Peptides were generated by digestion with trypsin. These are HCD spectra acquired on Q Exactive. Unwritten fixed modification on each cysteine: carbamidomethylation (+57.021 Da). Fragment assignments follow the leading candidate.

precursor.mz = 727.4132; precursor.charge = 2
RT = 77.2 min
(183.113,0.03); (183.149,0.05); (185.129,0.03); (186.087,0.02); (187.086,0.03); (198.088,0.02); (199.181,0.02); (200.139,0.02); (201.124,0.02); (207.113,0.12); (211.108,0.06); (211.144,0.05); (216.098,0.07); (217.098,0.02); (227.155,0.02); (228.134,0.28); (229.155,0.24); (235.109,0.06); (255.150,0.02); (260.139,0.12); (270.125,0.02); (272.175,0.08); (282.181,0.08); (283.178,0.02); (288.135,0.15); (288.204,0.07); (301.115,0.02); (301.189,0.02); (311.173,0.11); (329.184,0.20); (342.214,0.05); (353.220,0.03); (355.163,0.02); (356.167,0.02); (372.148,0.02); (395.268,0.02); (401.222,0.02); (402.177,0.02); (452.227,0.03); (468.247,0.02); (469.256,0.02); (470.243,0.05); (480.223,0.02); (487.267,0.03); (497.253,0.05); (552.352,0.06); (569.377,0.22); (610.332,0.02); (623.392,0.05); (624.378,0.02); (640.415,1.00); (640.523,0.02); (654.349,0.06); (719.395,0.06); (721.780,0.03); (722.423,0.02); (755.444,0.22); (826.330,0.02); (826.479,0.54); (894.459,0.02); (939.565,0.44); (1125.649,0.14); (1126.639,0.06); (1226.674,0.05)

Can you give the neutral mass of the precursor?
The expression (m/z − 1.00728) × 2 evaluates to 1452.812 Da.

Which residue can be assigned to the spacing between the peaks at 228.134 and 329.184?
With a residue mass of 101.048, threonine (T) matches the gap of 101.050.

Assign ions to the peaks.
288.204 -> y2, 569.377 -> y5, 640.415 -> y6, 755.444 -> y7, 826.479 -> y8, 939.565 -> y9, 1125.649 -> y10, 228.134 -> b2, 329.184 -> b3, 342.214 -> y3-NH3, 552.352 -> y5-NH3, 623.392 -> y6-NH3, 211.108 -> b2-NH3, 311.173 -> b3-H2O, 497.253 -> b4-H2O, 610.332 -> b5-H2O, 200.139 -> a2, 301.189 -> a3, 183.149 -> internal-PI-CO, 185.129 -> internal-IA, 198.088 -> internal-NT-H2O, 211.144 -> internal-PI, 216.098 -> internal-NT, 260.139 -> internal-TW-CO, 270.125 -> internal-TW-H2O, 282.181 -> internal-API, 288.135 -> internal-TW, 353.220 -> internal-APIA, 355.163 -> internal-ADAP, 395.268 -> internal-PIAL, 402.177 -> internal-NTW

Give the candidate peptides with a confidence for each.
LNTWIADAPIALR (99%)

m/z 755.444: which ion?
The signal at m/z 755.444 is annotated y7: the last 7 residues (DAPIALR), charge 1+.